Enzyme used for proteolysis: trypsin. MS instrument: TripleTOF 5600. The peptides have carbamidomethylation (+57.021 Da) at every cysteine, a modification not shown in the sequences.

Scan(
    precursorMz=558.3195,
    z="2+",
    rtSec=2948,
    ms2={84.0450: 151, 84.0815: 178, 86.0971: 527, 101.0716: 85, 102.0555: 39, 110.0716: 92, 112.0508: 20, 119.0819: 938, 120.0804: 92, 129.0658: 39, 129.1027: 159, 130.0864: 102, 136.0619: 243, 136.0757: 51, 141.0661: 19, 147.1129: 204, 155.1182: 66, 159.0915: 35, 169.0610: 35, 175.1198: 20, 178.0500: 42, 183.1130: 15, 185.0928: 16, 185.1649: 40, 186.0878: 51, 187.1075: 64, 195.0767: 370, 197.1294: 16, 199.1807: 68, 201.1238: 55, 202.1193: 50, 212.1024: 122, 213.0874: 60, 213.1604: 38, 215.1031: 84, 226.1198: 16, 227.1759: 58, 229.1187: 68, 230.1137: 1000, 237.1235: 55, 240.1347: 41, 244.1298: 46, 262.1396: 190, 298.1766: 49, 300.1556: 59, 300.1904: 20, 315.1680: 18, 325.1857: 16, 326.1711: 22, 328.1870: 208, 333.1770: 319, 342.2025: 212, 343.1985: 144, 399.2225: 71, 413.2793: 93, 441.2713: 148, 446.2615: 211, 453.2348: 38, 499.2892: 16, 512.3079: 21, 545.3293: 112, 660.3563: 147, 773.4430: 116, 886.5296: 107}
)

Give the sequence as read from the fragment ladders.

Precursor m/z 558.3195 at 2+ works out to 1114.624 Da neutral mass.

y series | from C-terminus | start H2O + H+ (19.018):
y1 147.1129: +128.0951 = K
y2 262.1396: +115.0267 = D
y3 333.1770: +71.0374 = A
y4 446.2615: +113.0845 = L/I
y5 545.3293: +99.0678 = V
y6 660.3563: +115.0270 = D
y7 773.4430: +113.0867 = L/I
y8 886.5296: +113.0866 = L/I
End of the y ladder to MH+: 229.10 = maybe Q + T; order not shown

b ions: N-terminus first, starting mass one proton (1.007):
b2 230.1137: +229.1064 = maybe Q + T; order not shown
b3 343.1985: +113.0848 = L/I

The steps fix (229.1064 Da)LLDVLADK, where a mass stands for residues that they leave open. I and L are not distinguished.

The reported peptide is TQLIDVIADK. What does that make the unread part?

229.1064 Da is TQ, whose residues add up to 229.106.
Peptide mass: 1114.623 Da (calculated).

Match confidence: very high, 99%
Peaks accounted for:
- 147.11: y1
- 262.14: y2
- 333.18: y3
- 446.26: y4
- 545.33: y5
- 660.36: y6
- 773.44: y7
- 886.53: y8
- 230.11: b2
- 343.20: b3
- 129.10: y1-H2O
- 130.09: y1-NH3
- 244.13: y2-H2O
- 315.17: y3-H2O
- 212.10: b2-H2O
- 213.09: b2-NH3
- 325.19: b3-H2O
- 326.17: b3-NH3
- 202.12: a2
- 185.16: VI-CO internal
- 187.11: DV-CO internal
- 199.18: LI-CO internal
- 201.12: ID-CO internal
- 213.16: VI internal
- 215.10: DV internal
- 227.18: LI internal
- 229.12: ID internal
- 300.16: IAD internal
- 328.19: IDV internal
- 342.20: LID internal
- 399.22: DVIA internal
- 441.27: LIDV internal
- 84.05: immonium Q-NH3
- 84.08: immonium K-NH3
- 86.10: immonium L/I
- 101.07: immonium Q